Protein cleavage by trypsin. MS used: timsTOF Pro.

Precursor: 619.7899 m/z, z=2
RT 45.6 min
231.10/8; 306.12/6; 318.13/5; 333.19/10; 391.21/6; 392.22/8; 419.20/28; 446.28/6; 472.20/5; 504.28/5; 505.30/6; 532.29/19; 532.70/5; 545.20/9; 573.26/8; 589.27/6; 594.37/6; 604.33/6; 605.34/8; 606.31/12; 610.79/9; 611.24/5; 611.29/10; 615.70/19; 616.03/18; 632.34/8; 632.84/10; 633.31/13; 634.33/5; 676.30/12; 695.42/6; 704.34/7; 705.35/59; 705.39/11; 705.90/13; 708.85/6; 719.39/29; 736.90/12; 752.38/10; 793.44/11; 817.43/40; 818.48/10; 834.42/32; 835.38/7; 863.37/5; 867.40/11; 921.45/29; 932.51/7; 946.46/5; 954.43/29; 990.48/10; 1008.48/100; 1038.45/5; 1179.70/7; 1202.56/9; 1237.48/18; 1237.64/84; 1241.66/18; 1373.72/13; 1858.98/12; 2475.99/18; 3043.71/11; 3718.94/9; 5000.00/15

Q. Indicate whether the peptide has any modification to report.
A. Yes: carbamidomethylation on C7.

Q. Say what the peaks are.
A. 333.19: y2 +WK, 446.28: y3 +L, 606.31: y4 +C(+57.02), 719.39: y5 +I, 834.42: y6 +D, 921.45: y7 +S, 1008.48: y8 +S, 231.10: b2 +TE, 318.13: b3 +S, 990.48: y8-18, 610.79: p-18^2, 611.29: p-18^2 13C

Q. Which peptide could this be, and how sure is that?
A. TESSDIC(+57.02)LWK 99%

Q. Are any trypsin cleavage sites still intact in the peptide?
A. Missed cleavages: none.

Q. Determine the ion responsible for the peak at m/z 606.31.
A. m/z: 606.31 | Ion: y4 | Description: the last 4 residues (CLWK), charge 1+

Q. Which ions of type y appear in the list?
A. y2, y3, y4, y5, y6, y7 and y8.